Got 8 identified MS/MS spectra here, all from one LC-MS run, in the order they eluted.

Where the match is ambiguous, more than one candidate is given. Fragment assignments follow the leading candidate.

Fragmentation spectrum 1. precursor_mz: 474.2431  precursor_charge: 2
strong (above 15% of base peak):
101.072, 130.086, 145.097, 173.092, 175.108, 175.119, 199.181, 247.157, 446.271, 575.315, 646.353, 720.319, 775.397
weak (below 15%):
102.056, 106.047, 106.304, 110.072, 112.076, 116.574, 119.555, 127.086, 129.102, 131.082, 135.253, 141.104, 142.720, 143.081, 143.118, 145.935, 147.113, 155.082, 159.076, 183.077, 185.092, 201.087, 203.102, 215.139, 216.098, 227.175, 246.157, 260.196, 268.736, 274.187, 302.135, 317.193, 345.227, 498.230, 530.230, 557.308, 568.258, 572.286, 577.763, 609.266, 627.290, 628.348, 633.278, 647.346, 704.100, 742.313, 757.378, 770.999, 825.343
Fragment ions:
| m/z | ion |
|---|---|
| 102.056 | immonium E |
| 145.097 | a2 |
| 155.082 | b2-H2O |
| 173.092 | b2 |
| 175.119 | y1 |
| 183.077 | internal AE-H2O |
| 201.087 | internal AE |
| 274.187 | y2 |
| 302.135 | b3 |
| 345.227 | y3 |
| 446.271 | y4 |
| 557.308 | y5-H2O |
| 575.315 | y5 |
| 628.348 | y6-H2O |
| 646.353 | y6 |
| 757.378 | y7-H2O |
| 775.397 | y7 |
Assignment: TAEAETAVR (prob. 99%)
Protein match: Major facilitator superfamily (MFS) profile domain-containing protein (LOC112277325, A9SWL4)
Residues: 296-304
Residues the ladder does not order: T1-A2

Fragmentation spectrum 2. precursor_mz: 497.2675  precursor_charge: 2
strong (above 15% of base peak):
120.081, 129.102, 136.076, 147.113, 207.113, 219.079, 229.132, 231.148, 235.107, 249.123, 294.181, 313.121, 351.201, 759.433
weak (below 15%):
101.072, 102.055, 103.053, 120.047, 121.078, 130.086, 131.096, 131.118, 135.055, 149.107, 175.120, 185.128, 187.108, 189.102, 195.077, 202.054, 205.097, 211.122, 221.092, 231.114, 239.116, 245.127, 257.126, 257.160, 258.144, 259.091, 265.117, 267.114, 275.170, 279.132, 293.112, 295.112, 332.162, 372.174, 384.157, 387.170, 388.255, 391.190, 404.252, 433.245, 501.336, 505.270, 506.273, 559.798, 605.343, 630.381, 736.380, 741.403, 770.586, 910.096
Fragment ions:
| m/z | ion |
|---|---|
| 101.072 | immonium Q |
| 102.055 | immonium E |
| 129.102 | y1-H2O |
| 130.086 | y1-NH3 |
| 136.076 | immonium Y |
| 147.113 | y1 |
| 207.113 | a2 |
| 235.107 | b2 |
| 257.160 | y2-H2O |
| 258.144 | y2-NH3 |
| 275.170 | y2 |
| 372.174 | internal EEL |
| 388.255 | y3 |
| 501.336 | y4 |
| 630.381 | y5 |
Assignment: AYEELLQK (prob. 99%)
Protein match: ABC transporter domain-containing protein (LOC112278821, A0A2K1L300)
Residues: 400-407
Residues the ladder does not order: A1-Y2

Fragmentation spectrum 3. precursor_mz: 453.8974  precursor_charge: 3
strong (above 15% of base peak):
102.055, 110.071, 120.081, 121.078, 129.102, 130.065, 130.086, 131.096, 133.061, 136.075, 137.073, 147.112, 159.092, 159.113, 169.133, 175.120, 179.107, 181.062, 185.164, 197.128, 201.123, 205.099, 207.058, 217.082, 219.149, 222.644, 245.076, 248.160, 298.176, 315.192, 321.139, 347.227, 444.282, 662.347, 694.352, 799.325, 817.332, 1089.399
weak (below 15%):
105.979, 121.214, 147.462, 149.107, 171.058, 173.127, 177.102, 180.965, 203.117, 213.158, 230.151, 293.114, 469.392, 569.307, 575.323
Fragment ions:
| m/z | ion |
|---|---|
| 102.055 | immonium E |
| 129.102 | y1-H2O |
| 130.086 | y1-NH3 |
| 147.112 | y1 |
| 159.092 | immonium W |
| 217.082 | a2 |
| 222.644 | y4++ |
| 230.151 | y2-H2O |
| 245.076 | b2 |
| 248.160 | y2 |
| 298.176 | internal PVT |
| 347.227 | y3 |
| 444.282 | y4 |
| 799.325 | b6-H2O |
| 817.332 | b6 |
Assignment: DEEEKWVPVTK (prob. 99%)
Residues the ladder does not order: D1-E2, E3-W6

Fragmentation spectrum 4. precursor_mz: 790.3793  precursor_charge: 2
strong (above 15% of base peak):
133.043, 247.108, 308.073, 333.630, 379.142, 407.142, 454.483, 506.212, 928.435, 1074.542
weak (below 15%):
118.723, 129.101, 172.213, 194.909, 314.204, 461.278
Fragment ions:
| m/z | ion |
|---|---|
| 129.101 | y1-H2O |
| 133.043 | a1 |
| 308.073 | b2 |
| 379.142 | a3 |
| 407.142 | b3 |
| 461.278 | y5 |
| 506.212 | b4 |
| 1074.542 | y11 |
Assignment: C[Carbamidomethyl]M[Oxidation]VVPSLSNDAATAK (prob. 90%)
Protein match: Peroxiredoxin (PHYPA_025399, A9S0X9)
Residues: 182-196
Residues the ladder does not order: C1-M2, P5-D10, A11-K15

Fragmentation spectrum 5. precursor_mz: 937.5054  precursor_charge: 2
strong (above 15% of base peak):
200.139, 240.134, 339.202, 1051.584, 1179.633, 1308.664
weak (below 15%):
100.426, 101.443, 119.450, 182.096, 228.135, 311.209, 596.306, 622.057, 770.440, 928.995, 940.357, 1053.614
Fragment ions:
| m/z | ion |
|---|---|
| 200.139 | a2 |
| 228.135 | b2 |
| 240.134 | internal PAA |
| 339.202 | internal VPAA |
| 770.440 | y7 |
| 928.995 | parent-NH3++ |
| 1051.584 | y10 |
| 1179.633 | y12 |
| 1308.664 | y13 |
Assignment: QVPAAVEGAPPSPVEGQIK (prob. 90%)
Protein match: Uncharacterized protein (LOC112282215, A0A2K1KI95)
Residues: 183-201
Residues the ladder does not order: Q1-V2, P3-V6, G8-A9, P10-S12, P13-K19

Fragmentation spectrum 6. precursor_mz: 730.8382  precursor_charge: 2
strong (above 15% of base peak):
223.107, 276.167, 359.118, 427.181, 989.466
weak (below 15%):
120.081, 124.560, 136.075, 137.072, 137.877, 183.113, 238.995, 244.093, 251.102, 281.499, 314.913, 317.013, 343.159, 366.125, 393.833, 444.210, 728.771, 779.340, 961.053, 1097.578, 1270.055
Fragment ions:
| m/z | ion |
|---|---|
| 244.093 | b3 |
| 276.167 | y2 |
| 359.118 | b4 |
| 779.340 | y6 |
| 989.466 | y8 |
Assignment: GGEDIPLSWDDTR (prob. 90%)
Protein match: Cytochrome P450 (LOC112276049, A0A2K1II26)
Residues: 343-355
Residues the ladder does not order: G1-E3, P6-L7, S8-D11, T12-R13

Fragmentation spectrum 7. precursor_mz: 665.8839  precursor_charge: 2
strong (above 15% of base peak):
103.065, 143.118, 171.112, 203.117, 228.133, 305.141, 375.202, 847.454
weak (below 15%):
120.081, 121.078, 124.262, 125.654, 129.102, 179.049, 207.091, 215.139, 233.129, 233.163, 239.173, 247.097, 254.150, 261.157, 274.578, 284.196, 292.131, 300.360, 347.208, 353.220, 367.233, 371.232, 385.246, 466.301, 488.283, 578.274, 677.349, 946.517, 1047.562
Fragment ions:
| m/z | ion |
|---|---|
| 129.102 | y1-H2O |
| 143.118 | a2 |
| 171.112 | b2 |
| 261.157 | y2 |
| 284.196 | b3 |
| 367.233 | b4-H2O |
| 385.246 | b4 |
| 466.301 | b5-H2O |
| 578.274 | y5 |
| 677.349 | y6 |
| 847.454 | y8 |
| 946.517 | y9 |
| 1047.562 | y10 |
Assignment: GILTVGLVDTTNK (prob. 99%)
Residues the ladder does not order: G1-I2, G6-L7, D9-T11, N12-K13

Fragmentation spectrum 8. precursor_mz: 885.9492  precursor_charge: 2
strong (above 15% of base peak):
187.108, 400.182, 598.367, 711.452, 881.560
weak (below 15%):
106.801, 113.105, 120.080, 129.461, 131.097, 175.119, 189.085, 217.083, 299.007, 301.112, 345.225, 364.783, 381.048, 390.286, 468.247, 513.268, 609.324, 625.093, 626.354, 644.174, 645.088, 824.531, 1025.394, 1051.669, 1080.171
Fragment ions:
| m/z | ion |
|---|---|
| 175.119 | y1 |
| 189.085 | a2 |
| 217.083 | b2 |
| 345.225 | y3 |
| 598.367 | y6 |
| 711.452 | y7 |
| 824.531 | y8 |
| 881.560 | y9 |
| 1051.669 | y11 |
Assignment: SEEGDSDGLGIIPGVVAR (prob. 90%)
Protein match: Imidazole glycerol phosphate synthase hisHF (LOC112291012, A9S2M5)
Residues: 167-184
Residues the ladder does not order: S1-E2, E3-D7, G8-L9, P13-V15, V16-A17

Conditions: Origin (species): Physcomitrium patens. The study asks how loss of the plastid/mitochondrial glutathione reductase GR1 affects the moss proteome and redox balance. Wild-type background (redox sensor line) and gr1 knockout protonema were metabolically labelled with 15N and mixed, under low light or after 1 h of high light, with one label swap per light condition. Recorded for this sample: material: protonema; treatment: high light; time: 1 h; mixed genotypes: wild type background (plastid roGFP2 sensor line) and gr1 knockout. Digest: trypsin. Instrument and fragmentation method: Q Exactive, HCD.